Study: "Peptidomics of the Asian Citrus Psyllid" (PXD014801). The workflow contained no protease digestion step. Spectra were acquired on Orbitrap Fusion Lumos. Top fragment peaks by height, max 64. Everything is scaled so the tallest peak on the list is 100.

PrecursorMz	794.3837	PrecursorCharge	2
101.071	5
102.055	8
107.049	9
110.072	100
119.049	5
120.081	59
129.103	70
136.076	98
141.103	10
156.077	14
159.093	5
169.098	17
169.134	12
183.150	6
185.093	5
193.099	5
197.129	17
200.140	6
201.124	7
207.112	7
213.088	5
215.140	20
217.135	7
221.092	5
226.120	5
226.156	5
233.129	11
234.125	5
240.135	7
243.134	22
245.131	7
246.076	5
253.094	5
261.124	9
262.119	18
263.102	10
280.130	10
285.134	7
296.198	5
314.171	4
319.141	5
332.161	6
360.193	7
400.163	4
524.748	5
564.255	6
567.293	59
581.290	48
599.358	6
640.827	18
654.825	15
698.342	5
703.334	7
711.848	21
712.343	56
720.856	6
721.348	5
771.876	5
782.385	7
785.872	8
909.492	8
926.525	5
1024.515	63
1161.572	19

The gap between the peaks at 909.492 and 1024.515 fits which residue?
The observed gap, 115.023, agrees with the residue mass of aspartate (D), 115.027.

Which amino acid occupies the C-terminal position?
F, that is, phenylalanine.

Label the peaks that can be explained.
y2 +NF = 280.13, y4 +HF = 564.26, b2 +IE = 243.13, b5 +LSR = 599.36, b7 +FY = 909.49, b8 +D = 1024.52, b9 +H = 1161.57, b9++ = 581.29, b10++ +F = 654.83, b11++ +N = 711.85, y2-H2O = 262.12, y2-NH3 = 263.10, b11-NH3++ = 703.33, a2 = 215.14, precursor-NH3++ = 785.87, int. LS = 201.12, int. DH = 253.09, int. HF = 285.13, int. DHF = 400.16, imm(E) = 102.06, imm(H) = 110.07, imm(F) = 120.08, imm(Y) = 136.08

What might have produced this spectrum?
IELSRFYDHFNF
How sure: 99%

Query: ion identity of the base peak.
At m/z 110.072: imm(H), corresponding to the immonium ion of histidine.

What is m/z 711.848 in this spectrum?
The peak at m/z 711.848 comes from b11++, that is, the first 11 residues (IELSRFYDHFN), charge 2+.

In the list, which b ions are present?
b2, b5, b7, b8, b9, b10 and b11.

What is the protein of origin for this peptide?
IDLSRF-like peptide isoform X1 (LOC103505449, A0A3Q0IK32), residues 21 to 32.